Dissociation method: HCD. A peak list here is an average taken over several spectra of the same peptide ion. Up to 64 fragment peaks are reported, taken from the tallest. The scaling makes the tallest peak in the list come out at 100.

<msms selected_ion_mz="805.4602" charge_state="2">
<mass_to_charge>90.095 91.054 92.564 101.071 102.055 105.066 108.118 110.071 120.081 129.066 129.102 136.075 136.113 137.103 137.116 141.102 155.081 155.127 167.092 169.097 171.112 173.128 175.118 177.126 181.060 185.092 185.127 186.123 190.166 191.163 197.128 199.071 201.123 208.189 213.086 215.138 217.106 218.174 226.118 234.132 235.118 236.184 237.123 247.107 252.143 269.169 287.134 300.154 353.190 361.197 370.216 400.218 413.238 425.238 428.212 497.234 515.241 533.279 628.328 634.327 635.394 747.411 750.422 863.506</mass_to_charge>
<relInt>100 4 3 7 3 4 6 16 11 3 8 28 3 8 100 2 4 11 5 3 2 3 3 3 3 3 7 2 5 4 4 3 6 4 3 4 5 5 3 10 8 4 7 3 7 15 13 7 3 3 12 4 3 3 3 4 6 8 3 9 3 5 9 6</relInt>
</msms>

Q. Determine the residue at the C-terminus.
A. Lysine, K.

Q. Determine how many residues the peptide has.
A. The peptide is 14 residues long.

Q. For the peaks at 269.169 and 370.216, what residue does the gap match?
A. The spacing of 101.047 matches threonine (T), whose residue mass is 101.048.

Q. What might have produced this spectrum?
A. K(+8.01)VSQALDILTYTNK(+8.01)
Est. probability: 0.99

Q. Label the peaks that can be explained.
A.
* 101.071 = immonium Q
* 136.075 = immonium Y
* 137.116 = y1-H2O
* 155.127 = y1
* 208.189 = a2
* 218.174 = b2-H2O
* 236.184 = b2
* 252.143 = y2-NH3
* 269.169 = y2
* 287.134 = int SQA
* 300.154 = int ALD
* 353.190 = y3-NH3
* 370.216 = y3
* 400.218 = int SQAL
* 413.238 = int ALDI
* 428.212 = int QALD
* 533.279 = y4
* 634.327 = y5
* 635.394 = b6
* 747.411 = y6
* 750.422 = b7
* 863.506 = b8

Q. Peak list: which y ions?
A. y1, y2, y3, y4, y5 and y6.